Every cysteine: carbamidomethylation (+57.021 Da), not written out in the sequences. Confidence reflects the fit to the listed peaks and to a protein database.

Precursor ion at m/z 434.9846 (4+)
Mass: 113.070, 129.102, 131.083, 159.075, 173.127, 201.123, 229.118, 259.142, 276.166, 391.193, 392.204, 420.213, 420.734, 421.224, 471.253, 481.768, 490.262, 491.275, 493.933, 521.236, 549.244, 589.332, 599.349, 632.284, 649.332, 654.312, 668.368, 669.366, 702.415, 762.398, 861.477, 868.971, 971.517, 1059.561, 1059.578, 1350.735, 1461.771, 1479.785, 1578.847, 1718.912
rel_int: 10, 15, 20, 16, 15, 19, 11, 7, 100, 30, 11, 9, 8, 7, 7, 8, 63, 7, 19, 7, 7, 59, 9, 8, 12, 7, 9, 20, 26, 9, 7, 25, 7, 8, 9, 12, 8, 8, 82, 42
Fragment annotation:
y2	276.166
y13	1578.847
y4	490.262
y5	589.332
y3	391.193
y6	702.415
a2	131.083
int TV	201.123
y12+++	493.933
b2	159.075
int TV-CO	173.127
y11	1350.735
int VE	229.118
y9	1059.578
y12	1479.785
b13	1461.771
int NDKL	471.253
y2-NH3	259.142
int YKND	521.236
Peptide: GTVEYKNDKLVVDTR
Confidence: firm, 99%
Modified residues: none; Chemical formula: C75H125N21O26; Monoisotopic mass: 1735.9105 Da; Share of listed intensity explained: 68%; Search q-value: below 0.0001; Residues the ladder does not order: G1-T2, Y5-K6, N7-K9, T14-R15

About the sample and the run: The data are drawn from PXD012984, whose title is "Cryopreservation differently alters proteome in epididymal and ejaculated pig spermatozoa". The biological source of the sample is Sus scrofa domesticus. Sample conditions: material: spermatozoa. The digestion used trypsin. Data were collected on TripleTOF 5600.